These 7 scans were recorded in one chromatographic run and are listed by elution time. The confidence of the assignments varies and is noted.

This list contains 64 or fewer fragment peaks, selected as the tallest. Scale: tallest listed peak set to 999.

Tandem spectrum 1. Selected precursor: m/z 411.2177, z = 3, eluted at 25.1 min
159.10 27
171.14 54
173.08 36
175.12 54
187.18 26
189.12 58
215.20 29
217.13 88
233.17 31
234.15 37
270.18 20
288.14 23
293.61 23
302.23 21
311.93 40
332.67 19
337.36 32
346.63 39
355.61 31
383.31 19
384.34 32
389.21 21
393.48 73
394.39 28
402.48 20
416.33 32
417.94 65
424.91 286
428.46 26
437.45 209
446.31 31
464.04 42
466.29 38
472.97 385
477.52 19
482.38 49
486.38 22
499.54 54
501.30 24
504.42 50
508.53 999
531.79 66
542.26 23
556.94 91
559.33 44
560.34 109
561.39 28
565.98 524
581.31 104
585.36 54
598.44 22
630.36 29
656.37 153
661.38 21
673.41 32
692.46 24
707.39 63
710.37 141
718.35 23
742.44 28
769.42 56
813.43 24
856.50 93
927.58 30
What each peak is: y1 175.12, y5 673.41, y5++ 337.36, y7++ 437.45, y8++ 472.97, y9++ 508.53, y10++ 565.98, b2 217.13, b3 288.14, b5 446.31, b6 559.33, b7 630.36, y5-NH3 656.37, y7-NH3 856.50, y10-H2O++ 556.94, b3-H2O 270.18, a2 189.12
Rank 1: TDAASLAD[Carbamidomethyl]RVR (85%); something unlisted (15%)
Monoisotopic mass: 1230.6317 Da
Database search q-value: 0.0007

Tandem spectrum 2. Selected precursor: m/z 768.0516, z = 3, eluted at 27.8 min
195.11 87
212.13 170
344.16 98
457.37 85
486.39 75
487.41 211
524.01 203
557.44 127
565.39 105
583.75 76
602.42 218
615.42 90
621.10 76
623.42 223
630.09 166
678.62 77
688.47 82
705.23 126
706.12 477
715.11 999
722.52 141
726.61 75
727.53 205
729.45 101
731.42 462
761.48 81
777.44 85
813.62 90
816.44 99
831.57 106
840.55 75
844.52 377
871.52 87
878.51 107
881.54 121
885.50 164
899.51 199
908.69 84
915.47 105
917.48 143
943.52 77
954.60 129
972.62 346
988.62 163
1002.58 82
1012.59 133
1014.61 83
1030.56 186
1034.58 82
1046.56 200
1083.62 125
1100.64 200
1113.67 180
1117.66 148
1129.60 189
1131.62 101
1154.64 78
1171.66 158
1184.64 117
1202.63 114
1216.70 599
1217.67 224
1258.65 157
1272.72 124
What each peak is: y4 487.41, y5 602.42, y6 731.42, y7 844.52, y8 972.62, y9 1100.64, y10 1171.66, y11 1272.72, b5 615.42, b7 729.45, b8 816.44, b9 917.48, b10 1030.56, b11 1131.62, b12 1202.63, b17++ 908.69, y8-H2O 954.60, y9-NH3 1083.62, y10-NH3 1154.64, b10-H2O 1012.59, b11-H2O++ 557.44, b12-H2O 1184.64, b15-H2O++ 777.44, a4 486.39, b9-H2O or b17-H2O++ 899.51
Rank 1: FHTQTGGSTLTAQQIEN[Deamidated]NVVR (90%); FHTQTGGSTLTAQQIENN[Deamidated]VVR (5%)
The doubt is over which residue is modified.
Monoisotopic mass: 2301.1349 Da
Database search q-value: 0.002

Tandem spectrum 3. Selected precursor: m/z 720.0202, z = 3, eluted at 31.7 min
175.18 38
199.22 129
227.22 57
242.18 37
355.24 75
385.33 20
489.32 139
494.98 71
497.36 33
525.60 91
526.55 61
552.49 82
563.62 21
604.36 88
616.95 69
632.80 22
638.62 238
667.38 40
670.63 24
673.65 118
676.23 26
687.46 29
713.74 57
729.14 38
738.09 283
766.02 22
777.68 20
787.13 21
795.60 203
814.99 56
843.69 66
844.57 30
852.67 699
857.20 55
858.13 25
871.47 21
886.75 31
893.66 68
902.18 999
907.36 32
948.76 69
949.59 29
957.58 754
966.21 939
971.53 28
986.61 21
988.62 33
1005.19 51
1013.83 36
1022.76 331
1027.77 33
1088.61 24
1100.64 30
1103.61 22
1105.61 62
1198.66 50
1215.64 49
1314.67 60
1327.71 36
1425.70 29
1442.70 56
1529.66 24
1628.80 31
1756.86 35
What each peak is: y1 175.18, y4 489.32, y5 604.36, y8 988.62, y8++ 494.98, y9 1103.61, y9++ 552.49, y10++ 616.95, y11++ 673.65, y12++ 738.09, y13++ 795.60, y14++ 852.67, y15++ 902.18, y16++ 966.21, y17++ 1022.76, b2 227.22, b3 355.24, b13++ 777.68, y8-NH3 971.53, y11-H2O 1327.71, y16-H2O+++ 638.62, a2 199.22
Rank 1: ILQVNDELEDRLDDAQDR isolated at M+1 (99%)
Monoisotopic mass: 2156.0346 Da
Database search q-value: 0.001

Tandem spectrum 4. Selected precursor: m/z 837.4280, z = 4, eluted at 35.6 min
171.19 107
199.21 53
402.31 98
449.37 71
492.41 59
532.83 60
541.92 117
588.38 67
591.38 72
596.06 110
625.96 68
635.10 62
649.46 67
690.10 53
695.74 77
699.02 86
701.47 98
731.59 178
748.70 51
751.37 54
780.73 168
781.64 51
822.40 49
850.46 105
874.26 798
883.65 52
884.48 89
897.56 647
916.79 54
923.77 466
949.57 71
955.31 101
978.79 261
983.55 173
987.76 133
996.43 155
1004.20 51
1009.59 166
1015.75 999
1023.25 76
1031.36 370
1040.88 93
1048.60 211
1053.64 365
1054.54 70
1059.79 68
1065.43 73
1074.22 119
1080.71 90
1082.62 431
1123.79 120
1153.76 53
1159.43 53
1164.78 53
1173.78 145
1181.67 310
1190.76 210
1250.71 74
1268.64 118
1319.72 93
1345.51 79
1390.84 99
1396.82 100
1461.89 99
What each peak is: y4 402.31, y6 588.38, y7 701.47, y9 897.56, y9++ 449.37, y11 1053.64, y12 1190.76, y12++ 596.06, y13 1319.72, y14 1390.84, y15 1461.89, y15++ 731.59, y18++ 874.26, y19++ 923.77, y20++ 987.76, y21++ 1031.36, y22++ 1080.71, b2 199.21, b9 884.48, b10 1015.75, y12-NH3 1173.78, b13-H2O 1268.64, a2 171.19, y10 or y30-H2O+++ 996.43, y11 iso1 1054.54
Rank 1: VVSGAGM[Carbamidomethyl]PQMTAVSQVADVAAEHGVPVIADGGIR (45%); VVSGAGMPQM[Carbamidomethyl]TAVSQVADVAAEHGVPVIADGGIR (15%); [Carbamidomethyl]-VVSGAGMPQMTAVSQVADVAAEHGVPVIADGGIR (10%); something unlisted (30%)
The doubt is over which residue is modified.

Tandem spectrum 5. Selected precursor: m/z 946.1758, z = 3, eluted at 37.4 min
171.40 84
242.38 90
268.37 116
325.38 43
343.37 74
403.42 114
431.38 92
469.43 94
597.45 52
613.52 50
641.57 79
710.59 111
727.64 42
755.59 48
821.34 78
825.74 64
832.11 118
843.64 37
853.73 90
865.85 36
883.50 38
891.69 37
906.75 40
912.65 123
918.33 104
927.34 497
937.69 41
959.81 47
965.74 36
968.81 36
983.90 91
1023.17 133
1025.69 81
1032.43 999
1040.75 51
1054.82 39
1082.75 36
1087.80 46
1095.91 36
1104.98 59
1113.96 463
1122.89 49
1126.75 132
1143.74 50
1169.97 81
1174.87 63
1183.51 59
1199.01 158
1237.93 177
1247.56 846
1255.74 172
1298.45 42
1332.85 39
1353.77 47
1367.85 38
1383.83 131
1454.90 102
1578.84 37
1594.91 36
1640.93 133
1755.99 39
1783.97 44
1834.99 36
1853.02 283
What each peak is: y4 469.43, y5 597.45, y6 710.59, y7 825.74, y8 912.65, y9 1025.69, y10 1126.75, y11 1255.74, y12 1383.83, y13 1454.90, y14 1640.93, y14++ 821.34, y15 1755.99, y16 1853.02, y16++ 927.34, y17++ 983.90, y18++ 1032.43, y19++ 1113.96, y20++ 1169.97, y21++ 1199.01, y22++ 1247.56, y22+++ 832.11, y23+++ 865.85, b2 171.40, b3 242.38, b4 343.37, y11-H2O 1237.93, y16-H2O 1834.99, y16-H2O++ 918.33, y18-H2O++ 1023.17, b4-H2O 325.38, b8-H2O 755.59, b10-H2O 965.74, b20-H2O++ 1054.82
Rank 1: VAATPGLYPLPDWAKETLSDLKGHQK isolated at M+1 (99%)
Monoisotopic mass: 2834.4967 Da
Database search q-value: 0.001

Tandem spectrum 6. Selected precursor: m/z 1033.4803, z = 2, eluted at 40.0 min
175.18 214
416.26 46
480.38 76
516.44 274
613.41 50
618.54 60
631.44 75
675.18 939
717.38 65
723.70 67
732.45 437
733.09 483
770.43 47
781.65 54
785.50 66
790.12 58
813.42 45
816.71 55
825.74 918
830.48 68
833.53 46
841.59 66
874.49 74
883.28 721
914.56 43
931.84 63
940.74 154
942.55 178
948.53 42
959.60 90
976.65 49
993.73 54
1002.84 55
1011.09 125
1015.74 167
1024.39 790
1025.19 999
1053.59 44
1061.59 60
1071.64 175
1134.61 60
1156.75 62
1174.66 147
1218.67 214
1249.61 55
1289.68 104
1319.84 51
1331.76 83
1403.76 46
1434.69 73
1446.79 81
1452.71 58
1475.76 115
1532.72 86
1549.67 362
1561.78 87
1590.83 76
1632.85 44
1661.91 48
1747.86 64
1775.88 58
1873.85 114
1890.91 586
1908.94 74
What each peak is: y1 175.18, y4 516.44, y5 631.44, y8 959.60, y10++ 618.54, y11++ 675.18, y12++ 732.45, y13++ 790.12, y14++ 825.74, y15++ 883.28, y16++ 940.74, b4 416.26, b7 717.38, b8 830.48, b13 1434.69, b14 1549.67, b16 1775.88, b17 1890.91, y5-H2O 613.41, y6-NH3 770.43, y7-NH3 841.59, y8-NH3 942.55, y9-NH3 1071.64, y10-NH3 1218.67, y11-NH3 1331.76, y12-NH3 1446.79, y13-NH3 1561.78, y14-NH3 1632.85, b8-NH3 813.42, b14-NH3 1532.72, b17-NH3 1873.85, prec-H2O++ 1024.39
Rank 1: NADDADDLFETARDLIDR isolated at M+1 (99%)
Monoisotopic mass: 2063.9396 Da
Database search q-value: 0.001

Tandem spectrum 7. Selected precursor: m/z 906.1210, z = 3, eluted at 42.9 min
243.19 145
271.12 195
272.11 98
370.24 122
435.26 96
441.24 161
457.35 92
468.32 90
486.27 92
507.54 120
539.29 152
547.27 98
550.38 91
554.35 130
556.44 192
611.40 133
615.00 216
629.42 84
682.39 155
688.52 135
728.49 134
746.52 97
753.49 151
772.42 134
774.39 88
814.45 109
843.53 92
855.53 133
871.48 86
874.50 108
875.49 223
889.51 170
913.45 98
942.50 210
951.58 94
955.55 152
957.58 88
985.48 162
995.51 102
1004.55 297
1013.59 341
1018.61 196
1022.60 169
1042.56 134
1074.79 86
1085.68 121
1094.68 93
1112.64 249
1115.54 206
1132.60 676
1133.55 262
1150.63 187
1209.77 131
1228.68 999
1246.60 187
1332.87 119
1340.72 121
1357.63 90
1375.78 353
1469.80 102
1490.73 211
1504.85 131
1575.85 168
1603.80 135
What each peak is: y5 547.27, y8 889.51, y9 1018.61, y11 1228.68, y11++ 615.00, y12 1375.78, y12++ 688.52, y13 1504.85, y14 1575.85, b2 271.12, b3 370.24, b4 441.24, b5 554.35, b6 611.40, b7 682.39, b8 753.49, b9 913.45, b10 1042.56, b20++ 1085.68, y8-H2O 871.48, a2 243.19
Rank 1: [Carbamidomethyl]-NVVALGAAC[Carbamidomethyl]EVAEFPIENLDSALEK (70%); something unlisted (30%)

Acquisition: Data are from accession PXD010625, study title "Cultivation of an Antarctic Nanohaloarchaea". Sample details: run type: fraction series; organism: Candidatus Nanohaloarchaeum antarcticus with Halorubrum lacusprofundi (enrichment co-culture); material: cells (whole cell protein extract); extract: SDS-PAGE gel slice, in-gel trypsin digest; fraction: gel slice 52-95 kDa. Protease for the digest: trypsin. Recorded on Orbitrap Fusion Lumos. Fragment m/z values are accurate only to about 0.5.